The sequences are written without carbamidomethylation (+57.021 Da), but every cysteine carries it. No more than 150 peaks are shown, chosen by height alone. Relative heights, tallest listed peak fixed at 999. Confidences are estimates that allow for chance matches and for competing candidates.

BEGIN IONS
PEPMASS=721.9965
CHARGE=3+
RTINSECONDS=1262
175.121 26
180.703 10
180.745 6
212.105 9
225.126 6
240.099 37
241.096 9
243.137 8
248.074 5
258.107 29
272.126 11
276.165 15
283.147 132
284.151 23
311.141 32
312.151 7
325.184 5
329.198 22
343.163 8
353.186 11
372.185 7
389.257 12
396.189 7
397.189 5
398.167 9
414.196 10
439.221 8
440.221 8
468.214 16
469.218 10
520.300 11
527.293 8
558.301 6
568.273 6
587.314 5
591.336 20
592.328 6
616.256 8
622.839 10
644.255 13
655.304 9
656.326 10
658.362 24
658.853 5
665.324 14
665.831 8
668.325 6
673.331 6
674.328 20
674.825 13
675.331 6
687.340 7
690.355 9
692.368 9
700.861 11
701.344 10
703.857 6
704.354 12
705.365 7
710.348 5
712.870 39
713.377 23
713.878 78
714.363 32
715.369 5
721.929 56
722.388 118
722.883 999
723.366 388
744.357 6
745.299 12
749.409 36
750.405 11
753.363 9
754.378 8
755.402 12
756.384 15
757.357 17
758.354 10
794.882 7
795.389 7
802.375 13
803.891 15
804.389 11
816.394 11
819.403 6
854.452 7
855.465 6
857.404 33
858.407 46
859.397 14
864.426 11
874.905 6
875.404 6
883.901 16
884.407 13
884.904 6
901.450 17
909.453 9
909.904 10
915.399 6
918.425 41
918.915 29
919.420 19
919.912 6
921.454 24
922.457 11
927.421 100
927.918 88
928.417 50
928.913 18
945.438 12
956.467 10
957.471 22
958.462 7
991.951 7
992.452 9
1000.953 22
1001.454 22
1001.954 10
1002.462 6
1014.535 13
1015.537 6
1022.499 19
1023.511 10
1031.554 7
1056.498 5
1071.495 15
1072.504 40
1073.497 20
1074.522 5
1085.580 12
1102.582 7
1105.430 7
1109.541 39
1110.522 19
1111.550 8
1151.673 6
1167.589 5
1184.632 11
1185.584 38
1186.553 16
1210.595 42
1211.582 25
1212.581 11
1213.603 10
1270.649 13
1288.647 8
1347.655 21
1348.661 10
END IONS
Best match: YFSCTSAHTSTGDGTAMITR
P(correct): 99%
Calculated monoisotopic mass: 2162.9361 Da; Explained intensity: 28%; Bonds covered: 18 of 19; Residues whose order the peaks leave open: S6-A7
Assignments: 175.121 y1 | 276.165 y2 | 283.147 a2 | 284.151 a2 13C | 311.141 b2 | 389.257 y3 | 397.189 internal-TSAH | 398.167 b3 | 520.300 y4 | 591.336 y5 | 665.324 y13-H2O(2+) | 665.831 y13-H2O(2+) 13C | 674.328 y13(2+) | 674.825 y13(2+) 13C | 675.331 y13(2+) 13C2 | 692.368 y6 | 701.344 y14-NH3(2+) | 744.357 y15-H2O(2+) | 749.409 y7 | 750.405 y7 13C | 753.363 y15(2+) | 794.882 y16-H2O(2+) | 795.389 y16-H2O(2+) 13C | 803.891 y16(2+) | 804.389 y16(2+) 13C | 864.426 y8 | 874.905 y17-H2O(2+) | 875.404 y17-H2O(2+) 13C | 883.901 y17(2+) | 884.407 y17(2+) 13C | 884.904 y17(2+) 13C2 | 918.425 y18-H2O(2+) | 921.454 y9 | 922.457 y9 13C | 927.421 y18(2+) | 927.918 y18(2+) 13C | 928.417 y18(2+) 13C2 | 928.913 y18(2+) 13C3 | 991.951 y19-H2O(2+) | 992.452 y19-NH3(2+) | 1000.953 y19(2+) | 1001.454 y19(2+) 13C | 1001.954 y19(2+) 13C2 | 1002.462 y19(2+) 13C3 | 1022.499 y10 | 1023.511 y10 13C | 1109.541 y11 | 1210.595 y12 | 1347.655 y13 | 1348.661 y13 13C

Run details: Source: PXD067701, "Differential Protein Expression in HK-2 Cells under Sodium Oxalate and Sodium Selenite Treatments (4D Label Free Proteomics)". Sample: Homo sapiens. Recorded for this sample: strain: HK-2; material: cells. Cleaved with trypsin. Fragmentation by HCD; spectra measured on Q Exactive.